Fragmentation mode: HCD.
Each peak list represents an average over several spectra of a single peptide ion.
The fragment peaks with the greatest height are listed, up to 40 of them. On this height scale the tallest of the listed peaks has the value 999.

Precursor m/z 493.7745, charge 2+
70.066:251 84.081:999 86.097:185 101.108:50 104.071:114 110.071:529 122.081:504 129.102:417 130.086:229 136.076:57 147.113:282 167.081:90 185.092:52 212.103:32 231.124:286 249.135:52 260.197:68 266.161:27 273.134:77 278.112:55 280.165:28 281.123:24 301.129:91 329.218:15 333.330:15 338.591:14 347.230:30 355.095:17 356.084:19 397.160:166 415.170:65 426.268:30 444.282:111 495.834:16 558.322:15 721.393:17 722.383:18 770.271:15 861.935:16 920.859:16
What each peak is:
147.113	y1 +K
260.197	y2 +L
347.230	y3 +S
444.282	y4 +P
558.322	y5 +N
721.393	y6 +Y
266.161	b2 +KH
129.102	y1-H2O
130.086	y1-NH3
329.218	y3-H2O
426.268	y4-H2O
249.135	b2-NH3
101.108	a1
415.170	internal HYN
70.066	imm. P
84.081	imm. K-NH3
86.097	imm. L/I
110.071	imm. H
136.076	imm. Y
Proposed peptides:
1) KHYNPSLK	99%
Theoretical neutral mass: 985.5345 Da
Matched intensity: 67%
Bond coverage: 6 of 7
Order taken from the database: K1-H2